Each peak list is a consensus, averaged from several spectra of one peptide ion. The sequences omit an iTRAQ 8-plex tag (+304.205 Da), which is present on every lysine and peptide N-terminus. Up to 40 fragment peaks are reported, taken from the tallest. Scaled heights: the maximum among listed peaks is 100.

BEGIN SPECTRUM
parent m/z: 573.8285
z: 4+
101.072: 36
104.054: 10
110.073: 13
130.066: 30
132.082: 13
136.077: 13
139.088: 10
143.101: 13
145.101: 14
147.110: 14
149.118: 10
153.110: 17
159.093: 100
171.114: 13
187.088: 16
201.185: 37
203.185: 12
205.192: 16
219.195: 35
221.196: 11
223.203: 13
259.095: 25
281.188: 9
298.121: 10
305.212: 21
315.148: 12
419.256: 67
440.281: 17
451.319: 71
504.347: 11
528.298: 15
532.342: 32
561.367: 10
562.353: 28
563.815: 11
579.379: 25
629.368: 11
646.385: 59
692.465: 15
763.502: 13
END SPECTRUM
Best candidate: NINPTQTAAWQALQK
Probability correct: 99%
PTMs: only the fixed ones
Elemental formula: C88[13C]14H166N28[15N]2O29
Theoretical neutral mass: 2291.2847 Da
Bond coverage: 7 of 14
Protein's organism: Escherichia coli
Order taken from the database: P4-Q11
Explained peaks:
- 101.072: Imm-Q
- 159.093: Imm-W
- 305.212: cleaved tag
- 315.148: internal-WQ
- 419.256: b1
- 451.319: y1
- 504.347: a2
- 532.342: b2
- 561.367: y2-H2O
- 562.353: y2-NH3
- 579.379: y2
- 646.385: b3
- 692.465: y3
- 763.502: y4

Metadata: organism=Escherichia coli. Fragmentation = HCD.